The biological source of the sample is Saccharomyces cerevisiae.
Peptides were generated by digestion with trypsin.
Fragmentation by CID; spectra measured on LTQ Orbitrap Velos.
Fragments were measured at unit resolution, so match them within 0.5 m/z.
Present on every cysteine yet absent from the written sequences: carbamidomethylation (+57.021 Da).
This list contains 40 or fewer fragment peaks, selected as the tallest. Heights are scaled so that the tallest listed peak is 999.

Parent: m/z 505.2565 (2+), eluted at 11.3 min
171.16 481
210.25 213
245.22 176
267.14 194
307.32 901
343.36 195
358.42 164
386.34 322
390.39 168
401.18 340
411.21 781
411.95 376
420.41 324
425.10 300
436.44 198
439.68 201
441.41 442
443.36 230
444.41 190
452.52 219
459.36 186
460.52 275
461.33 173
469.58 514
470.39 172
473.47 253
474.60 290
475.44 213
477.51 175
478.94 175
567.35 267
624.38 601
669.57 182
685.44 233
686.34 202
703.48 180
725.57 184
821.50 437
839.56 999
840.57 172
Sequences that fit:
1. AVNTGMEPGK[Label:13C(6)], secure
Molecular formula: C35[13C]6H70N12O15S | Calculated monoisotopic mass: 1008.5006 Da | Error: -2.1 ppm | Explained intensity: 43% | Bond coverage: 7 of 9 | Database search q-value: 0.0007 | Source protein: Large ribosomal subunit protein uL10 (RPP0, P05317) | Position in protein: 123-132 | Measured neutral mass: 1008.498 Da | Order taken from the database: A1-V2, G9-K10
Fragment assignments:
171.16 481 b2
210.25 213 y2
245.22 176 ?
267.14 194 ?
307.32 901 y3
343.36 195 ?
358.42 164 ?
386.34 322 b4
390.39 168 ?
401.18 340 ?
411.21 781 ?
411.95 376 ?
420.41 324 y8++
425.10 300 ?
436.44 198 y4
439.68 201 ?
441.41 442 ?
443.36 230 b5
444.41 190 ?
452.52 219 ?
459.36 186 ?
460.52 275 ?
461.33 173 ?
469.58 514 ?
470.39 172 ?
473.47 253 ?
474.60 290 ?
475.44 213 ?
477.51 175 ?
478.94 175 ?
567.35 267 y5
624.38 601 y6
669.57 182 ?
685.44 233 b7-H2O
686.34 202 ?
703.48 180 b7
725.57 184 y7
821.50 437 ?
839.56 999 y8
840.57 172 y8 isotope